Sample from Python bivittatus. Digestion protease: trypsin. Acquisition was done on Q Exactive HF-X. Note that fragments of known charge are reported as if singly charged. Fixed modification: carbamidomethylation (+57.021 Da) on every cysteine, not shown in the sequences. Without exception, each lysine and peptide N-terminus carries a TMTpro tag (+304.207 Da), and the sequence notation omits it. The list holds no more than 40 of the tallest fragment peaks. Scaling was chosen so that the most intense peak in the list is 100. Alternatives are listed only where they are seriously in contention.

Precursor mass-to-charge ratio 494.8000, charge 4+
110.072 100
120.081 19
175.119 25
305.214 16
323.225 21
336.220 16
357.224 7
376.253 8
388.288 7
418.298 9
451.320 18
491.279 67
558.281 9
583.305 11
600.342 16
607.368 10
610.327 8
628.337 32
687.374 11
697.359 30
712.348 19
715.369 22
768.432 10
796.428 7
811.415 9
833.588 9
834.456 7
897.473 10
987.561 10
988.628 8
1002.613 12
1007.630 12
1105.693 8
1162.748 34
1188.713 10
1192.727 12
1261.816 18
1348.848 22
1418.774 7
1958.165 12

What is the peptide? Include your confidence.
ADHSVTVEILKR - firm

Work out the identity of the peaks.
175.12	y1
833.59	y4
1162.75	y7
1261.82	y8
1348.85	y9
376.25	b1
491.28	b2
628.34	b3
715.37	b4
610.33	b3-H2O
697.36	b4-H2O
796.43	b5-H2O
897.47	b6-H2O
600.34	a3
687.37	a4
110.07	immonium H
305.21	intact tag

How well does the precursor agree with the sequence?
The m/z should be 494.8001 in theory, so the error is -0.1 ppm.

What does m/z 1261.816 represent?
The peak at m/z 1261.816 is assigned to y8, which represents the last 8 residues (VTVEILKR), charge 1+.

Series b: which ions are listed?
b1, b2, b3 and b4.

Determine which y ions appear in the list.
y1, y4, y7, y8 and y9.